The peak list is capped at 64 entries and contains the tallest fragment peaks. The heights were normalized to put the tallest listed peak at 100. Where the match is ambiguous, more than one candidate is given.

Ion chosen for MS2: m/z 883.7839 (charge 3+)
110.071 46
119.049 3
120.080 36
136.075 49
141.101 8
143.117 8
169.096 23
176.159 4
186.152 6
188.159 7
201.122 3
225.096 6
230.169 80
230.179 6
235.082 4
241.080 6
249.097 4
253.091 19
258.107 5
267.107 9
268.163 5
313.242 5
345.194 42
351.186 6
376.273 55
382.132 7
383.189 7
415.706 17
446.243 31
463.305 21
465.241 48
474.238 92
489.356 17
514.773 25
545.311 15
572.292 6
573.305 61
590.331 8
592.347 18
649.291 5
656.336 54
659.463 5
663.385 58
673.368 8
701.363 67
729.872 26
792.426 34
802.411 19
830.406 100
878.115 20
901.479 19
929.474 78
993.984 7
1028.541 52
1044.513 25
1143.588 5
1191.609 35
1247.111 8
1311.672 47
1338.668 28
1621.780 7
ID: (tmt)-DEVQEVVYFPAVDHEAESK(tmt)
Probability correct: 0.99
Other possibilities: none in contention
PTMs: a TMT 6/10/11-plex tag on the N-terminus and a TMT 6/10/11-plex tag on K19; Cleavages seen: 17 of 18; Residues the ladder does not order: P10-A11
Assignments:
b5 830.406
b2 474.238
cleaved tag 230.169
b6 929.474
b4 701.363
b3 573.305
y4 663.385
y1 376.273
y10++ 656.336
b7 1028.541
immonium Y 136.075
y6++ 465.241
y10 1311.672
immonium H 110.071
b1 345.194
immonium F 120.080
b8 1191.609
y5 792.426
a2 446.243
b9 1338.668
y11++ 729.872
y7 1044.513
int PA 169.096
y2 463.305
prec-NH3+++ 878.115
a5 802.411
int DH 253.091
a6 901.479
y3 592.347
a3 545.311
int HE 267.107
int PA-CO 141.101
a4 673.368
int PAVD 383.189
int DHE 382.132
b15++ 993.984
y8++ 572.292
int DH-CO 225.096
int PAVDHE 649.291
y8 1143.588
int QE 258.107
int PAV 268.163
int HE-H2O 249.097

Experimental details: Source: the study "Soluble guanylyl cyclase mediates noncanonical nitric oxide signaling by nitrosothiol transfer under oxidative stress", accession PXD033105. Species listed for the study: Mus musculus and Rattus norvegicus. Proteolysis: trypsin. Mass spectrometer used: Q Exactive HF.